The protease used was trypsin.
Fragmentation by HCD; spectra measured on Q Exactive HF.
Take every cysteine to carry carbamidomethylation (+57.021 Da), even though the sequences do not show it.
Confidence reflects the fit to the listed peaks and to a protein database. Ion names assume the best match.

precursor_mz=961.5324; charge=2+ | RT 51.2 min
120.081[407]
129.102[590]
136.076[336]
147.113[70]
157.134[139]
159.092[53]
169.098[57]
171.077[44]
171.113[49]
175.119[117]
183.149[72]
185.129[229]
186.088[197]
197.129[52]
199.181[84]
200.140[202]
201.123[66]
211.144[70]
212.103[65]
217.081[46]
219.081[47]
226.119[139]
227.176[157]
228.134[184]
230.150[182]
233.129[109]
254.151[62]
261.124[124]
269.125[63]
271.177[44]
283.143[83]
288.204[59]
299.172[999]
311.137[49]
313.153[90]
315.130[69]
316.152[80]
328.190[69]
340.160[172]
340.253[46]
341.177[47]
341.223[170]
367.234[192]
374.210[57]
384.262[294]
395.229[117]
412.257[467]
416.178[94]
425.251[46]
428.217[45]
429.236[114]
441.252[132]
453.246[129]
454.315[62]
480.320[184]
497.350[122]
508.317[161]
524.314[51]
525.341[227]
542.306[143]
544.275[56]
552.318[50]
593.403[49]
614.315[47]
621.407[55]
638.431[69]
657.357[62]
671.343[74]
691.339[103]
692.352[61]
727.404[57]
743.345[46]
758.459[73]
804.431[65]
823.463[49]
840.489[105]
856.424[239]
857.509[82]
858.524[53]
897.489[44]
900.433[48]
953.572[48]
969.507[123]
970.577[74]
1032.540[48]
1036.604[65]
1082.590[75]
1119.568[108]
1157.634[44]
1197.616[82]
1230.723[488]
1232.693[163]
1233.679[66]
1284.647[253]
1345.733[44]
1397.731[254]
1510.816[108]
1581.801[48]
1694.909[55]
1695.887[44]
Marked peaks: y2 +FF = 313.153 | y3 +K = 441.252 | y4 +T = 542.306 | y5 +E = 671.343 | y7 +GQ = 856.424 | y10 +EIV = 1197.616 | y11 +S = 1284.647 | y12 +L = 1397.731 | y13 +L = 1510.816 | b2 +LA = 185.129 | b3 +N = 299.172 | b4 +L = 412.257 | b5 +L = 525.341 | b6 +L = 638.431 | b4-NH3 = 395.229 | b5-NH3 = 508.317 | b6-NH3 = 621.407 | a2 = 157.134 | a3 = 271.177 | a4 = 384.262 | int GQE = 315.130 | int GQET = 416.178 | int SEIV = 429.236 | imm(F) = 120.081
What it could be: {"LANLLLSEIVGQETKFF": "80%", "LANLLLSEVIGQETKFF": "15%"}
These differ by one swap of neighbours.
Observed mass: 1921.050 Da